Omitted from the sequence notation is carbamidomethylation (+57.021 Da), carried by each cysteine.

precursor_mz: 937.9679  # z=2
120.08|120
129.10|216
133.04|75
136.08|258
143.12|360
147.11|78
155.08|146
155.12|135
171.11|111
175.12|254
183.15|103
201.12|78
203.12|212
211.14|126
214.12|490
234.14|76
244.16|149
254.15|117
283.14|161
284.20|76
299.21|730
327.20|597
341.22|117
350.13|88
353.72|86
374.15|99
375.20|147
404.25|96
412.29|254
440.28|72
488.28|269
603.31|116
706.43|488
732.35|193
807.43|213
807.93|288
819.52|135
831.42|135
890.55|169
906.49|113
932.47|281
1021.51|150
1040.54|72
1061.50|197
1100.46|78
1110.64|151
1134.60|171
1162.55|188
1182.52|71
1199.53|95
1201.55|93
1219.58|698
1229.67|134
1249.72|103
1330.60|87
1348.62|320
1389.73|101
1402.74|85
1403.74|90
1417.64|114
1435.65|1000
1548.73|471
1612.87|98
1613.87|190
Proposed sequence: GVGIISEGTETVEDIAER, 0.99
PTMs: none
Elemental formula: C78H131N21O32
Monoisotopic mass: 1873.9269 Da
Error: -3.0 ppm
Backbone bonds with an ion: 14 of 17
Protein match: Sodium/potassium-transporting ATPase subunit alpha (LOC116297980, A0A6P8IAD9)
Location: 685-702
Observed mass: 1873.921 Da
Explained peaks:
ion	m/z
y1	175.12
y3	375.20
y4	488.28
y5	603.31
y6	732.35
y7	831.42
y8	932.47
y9	1061.50
y10	1162.55
y11	1219.58
y12	1348.62
y13	1435.65
y14	1548.73
b3	214.12
b4	327.20
b5	440.28
y12-H2O	1330.60
y13-H2O	1417.64
a2	129.10
a4	299.21
a5	412.29
GI-CO internal	143.12
GI internal	171.11
IS internal	201.12
GII internal	284.20

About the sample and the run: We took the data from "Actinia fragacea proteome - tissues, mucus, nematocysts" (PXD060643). The sample was obtained from Actinia fragacea. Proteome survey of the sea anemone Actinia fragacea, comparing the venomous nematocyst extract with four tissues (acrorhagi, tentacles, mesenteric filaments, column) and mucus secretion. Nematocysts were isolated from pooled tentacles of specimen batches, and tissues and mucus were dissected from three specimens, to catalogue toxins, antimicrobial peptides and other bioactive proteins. Recorded for this sample: material: nematocysts; extract: SDT buffer protein extract, trypsin digest. The peptides result from digestion with trypsin. Instrument for these spectra: Q Exactive HF.